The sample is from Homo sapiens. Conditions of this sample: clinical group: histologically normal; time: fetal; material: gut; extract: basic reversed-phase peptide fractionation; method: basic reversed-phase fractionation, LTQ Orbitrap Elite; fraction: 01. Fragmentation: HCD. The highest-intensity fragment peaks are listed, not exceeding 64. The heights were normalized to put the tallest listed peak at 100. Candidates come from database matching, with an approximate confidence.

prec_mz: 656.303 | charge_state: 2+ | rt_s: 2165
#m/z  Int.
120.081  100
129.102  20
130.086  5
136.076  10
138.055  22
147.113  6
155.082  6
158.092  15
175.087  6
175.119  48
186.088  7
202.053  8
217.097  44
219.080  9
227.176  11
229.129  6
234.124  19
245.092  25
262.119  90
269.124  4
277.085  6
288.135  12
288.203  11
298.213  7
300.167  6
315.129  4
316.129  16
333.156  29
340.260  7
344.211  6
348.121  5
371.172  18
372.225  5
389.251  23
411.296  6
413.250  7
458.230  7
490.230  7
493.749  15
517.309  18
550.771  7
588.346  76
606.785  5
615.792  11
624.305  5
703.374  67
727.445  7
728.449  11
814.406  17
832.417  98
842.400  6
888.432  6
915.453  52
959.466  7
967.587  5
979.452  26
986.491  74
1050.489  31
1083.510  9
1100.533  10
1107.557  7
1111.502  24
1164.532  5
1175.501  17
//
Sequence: FNAM(ox)EDAQTLR
Chance of being right: 0.99
Runners-up: n/a
PTMs: oxidation on M4; Chemical formula: C54H86N16O20S; Share of listed intensity explained: 72%; Bonds covered: 10 of 10; Organism: Homo sapiens; Precursor neutral mass: 1310.591 Da; Stretches of unproven order: none
Peak annotations: 175.119 -> y1; 288.203 -> y2; 389.251 -> y3; 517.309 -> y4; 588.346 -> y5; 703.374 -> y6; 832.417 -> y7; 979.452 -> y8; 490.230 -> y8++; 1050.489 -> y9; 1164.532 -> y10; 262.119 -> b2; 333.156 -> b3; 158.092 -> y1-NH3; 372.225 -> y3-NH3; 814.406 -> y7-H2O; 915.453 -> y8-CH4SO; 458.230 -> y8-CH4SO++; 986.491 -> y9-CH4SO; 1100.533 -> y10-CH4SO; 245.092 -> b2-NH3; 316.129 -> b3-NH3; 234.124 -> a2; 624.305 -> precursor-CH4SO++; 186.088 -> int NA; 219.080 -> int AM(ox); 277.085 -> int M(ox)E; 315.129 -> int DAQ; 348.121 -> int AM(ox)E; 120.081 -> immonium F